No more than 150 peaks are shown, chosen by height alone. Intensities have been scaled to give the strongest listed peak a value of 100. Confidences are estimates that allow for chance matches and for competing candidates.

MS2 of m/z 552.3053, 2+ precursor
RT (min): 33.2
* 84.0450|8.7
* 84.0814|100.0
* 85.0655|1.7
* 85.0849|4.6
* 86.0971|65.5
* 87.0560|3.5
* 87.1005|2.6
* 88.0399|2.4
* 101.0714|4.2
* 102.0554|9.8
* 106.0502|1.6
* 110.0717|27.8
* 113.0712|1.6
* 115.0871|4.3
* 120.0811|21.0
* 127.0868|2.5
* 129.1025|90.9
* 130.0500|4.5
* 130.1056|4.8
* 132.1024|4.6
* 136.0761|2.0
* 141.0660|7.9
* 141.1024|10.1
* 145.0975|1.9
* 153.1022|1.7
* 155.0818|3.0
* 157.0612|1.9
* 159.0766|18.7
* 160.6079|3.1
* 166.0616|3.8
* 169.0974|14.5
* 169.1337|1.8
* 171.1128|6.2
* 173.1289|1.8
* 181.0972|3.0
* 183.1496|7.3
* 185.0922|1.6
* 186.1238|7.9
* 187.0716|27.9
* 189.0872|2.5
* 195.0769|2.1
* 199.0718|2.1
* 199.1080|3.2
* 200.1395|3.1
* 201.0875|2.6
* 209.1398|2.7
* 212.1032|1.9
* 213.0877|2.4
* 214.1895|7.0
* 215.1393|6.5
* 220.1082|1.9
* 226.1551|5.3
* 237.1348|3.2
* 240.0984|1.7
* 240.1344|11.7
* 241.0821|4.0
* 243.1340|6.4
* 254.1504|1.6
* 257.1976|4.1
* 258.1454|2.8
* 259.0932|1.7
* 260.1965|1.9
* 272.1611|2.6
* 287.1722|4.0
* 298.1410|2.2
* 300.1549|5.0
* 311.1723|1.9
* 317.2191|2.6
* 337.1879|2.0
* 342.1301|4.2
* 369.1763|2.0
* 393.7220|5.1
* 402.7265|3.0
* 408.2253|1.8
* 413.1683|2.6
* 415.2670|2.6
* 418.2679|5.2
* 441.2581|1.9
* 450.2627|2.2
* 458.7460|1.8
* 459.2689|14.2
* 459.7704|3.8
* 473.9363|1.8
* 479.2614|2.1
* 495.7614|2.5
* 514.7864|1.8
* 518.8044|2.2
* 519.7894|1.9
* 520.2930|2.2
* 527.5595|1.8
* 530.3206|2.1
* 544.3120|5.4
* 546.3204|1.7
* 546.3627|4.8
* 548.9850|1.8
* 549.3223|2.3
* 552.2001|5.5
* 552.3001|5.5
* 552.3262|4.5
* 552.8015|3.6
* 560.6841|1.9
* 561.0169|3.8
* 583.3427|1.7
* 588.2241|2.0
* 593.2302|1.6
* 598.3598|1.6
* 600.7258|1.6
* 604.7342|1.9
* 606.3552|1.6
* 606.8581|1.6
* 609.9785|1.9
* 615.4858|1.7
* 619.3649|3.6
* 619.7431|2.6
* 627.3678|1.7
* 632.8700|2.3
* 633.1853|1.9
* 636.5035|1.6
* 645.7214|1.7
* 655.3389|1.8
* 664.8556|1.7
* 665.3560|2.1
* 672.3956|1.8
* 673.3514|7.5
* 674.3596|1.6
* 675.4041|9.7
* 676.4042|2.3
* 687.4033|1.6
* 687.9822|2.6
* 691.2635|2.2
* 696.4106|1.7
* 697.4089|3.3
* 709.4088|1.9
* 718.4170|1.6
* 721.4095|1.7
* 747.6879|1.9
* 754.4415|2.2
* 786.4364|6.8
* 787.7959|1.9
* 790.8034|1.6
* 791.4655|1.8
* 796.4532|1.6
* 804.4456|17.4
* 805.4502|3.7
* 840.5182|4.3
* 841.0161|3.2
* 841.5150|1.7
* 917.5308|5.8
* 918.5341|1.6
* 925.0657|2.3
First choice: GEIEEKTGKL
Confidence: 99%
PTMs: none
Calculated monoisotopic mass: 1102.5870 Da
Error: +8.2 ppm
Bonds covered: 8 of 9
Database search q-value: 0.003
Organism: Homo sapiens
Precursor neutral mass: 1102.596 Da
Stretches of unproven order: G1-E2
Fragment matches: 84.0450 -> E-H2O immonium | 84.0814 -> K-NH3 immonium | 85.0849 -> K-NH3 immonium 13C | 86.0971 -> L/I immonium | 87.1005 -> L/I immonium 13C | 102.0554 -> E immonium | 132.1024 -> y1 | 159.0766 -> a2 | 187.0716 -> b2 | 260.1965 -> y2 | 272.1611 -> a3 | 287.1722 -> int(KTG) | 300.1549 -> b3 | 317.2191 -> y3 | 393.7220 -> y7-H2O^2 | 402.7265 -> y7^2 | 415.2670 -> int(KTGK) | 418.2679 -> y4 | 450.2627 -> y8-H2O^2 | 459.2689 -> y8^2 | 459.7704 -> y8^2 13C | 514.7864 -> y9-H2O^2 | 546.3627 -> y5 | 552.3001 -> p^2 | 552.8015 -> p^2 13C | 675.4041 -> y6 | 676.4042 -> y6 13C | 786.4364 -> y7-H2O | 804.4456 -> y7 | 805.4502 -> y7 13C | 917.5308 -> y8 | 918.5341 -> y8 13C

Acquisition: Sample source (organism): Homo sapiens. Sample conditions: strain: HAP1; material: cultured cells; extract: HLA class I immunopeptides (W6/32 immunoprecipitation). There was no protease digestion in this experiment. Setup: Q Exactive HF, HCD.